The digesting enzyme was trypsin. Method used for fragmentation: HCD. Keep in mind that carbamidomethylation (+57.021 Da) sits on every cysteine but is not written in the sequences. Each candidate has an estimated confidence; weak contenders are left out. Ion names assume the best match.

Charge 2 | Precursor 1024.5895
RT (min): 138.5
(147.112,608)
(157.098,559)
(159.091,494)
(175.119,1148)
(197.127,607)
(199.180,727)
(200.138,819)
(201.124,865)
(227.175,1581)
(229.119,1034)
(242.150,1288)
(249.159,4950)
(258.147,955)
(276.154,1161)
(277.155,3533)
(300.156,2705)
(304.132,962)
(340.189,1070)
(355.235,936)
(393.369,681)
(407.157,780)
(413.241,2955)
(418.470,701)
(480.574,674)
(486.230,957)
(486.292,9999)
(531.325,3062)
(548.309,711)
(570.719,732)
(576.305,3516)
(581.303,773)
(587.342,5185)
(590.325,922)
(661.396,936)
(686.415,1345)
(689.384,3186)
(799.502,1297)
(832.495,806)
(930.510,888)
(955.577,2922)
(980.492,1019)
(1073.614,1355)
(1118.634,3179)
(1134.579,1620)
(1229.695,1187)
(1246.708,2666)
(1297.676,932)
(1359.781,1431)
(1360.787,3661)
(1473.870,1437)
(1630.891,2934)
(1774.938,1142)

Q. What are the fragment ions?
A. 486.292 y4; 587.342 y5; 249.159 a2; 277.155 b2; 576.305 b5; 689.384 b6; 1118.634 y10; 413.241 int. IVEA; 955.577 y9; 300.156 int. VEA; 1246.708 y11; 227.175 int. LI; 1359.781 y12; 686.415 y6; 799.502 y7; 242.150 int. IQ; 1229.695 y11-NH3; 276.154 y2; 340.189 int. PLE; 229.119 int. VE; 258.147 y2-H2O; 355.235 int. LIQ; 661.396 a6; 201.124 int. VT; 199.180 int. LI-CO; 548.309 a5; 147.112 y1; 157.098 int. GV

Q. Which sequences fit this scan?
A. YIVEALIQYGVIVTPLEK - confident

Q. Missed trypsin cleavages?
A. None were missed.

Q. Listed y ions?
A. y1, y2, y4, y5, y6, y7, y9, y10, y11 and y12.

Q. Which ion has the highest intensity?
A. The peak at m/z 486.292 comes from y4, that is, the last 4 residues (PLEK), charge 1+.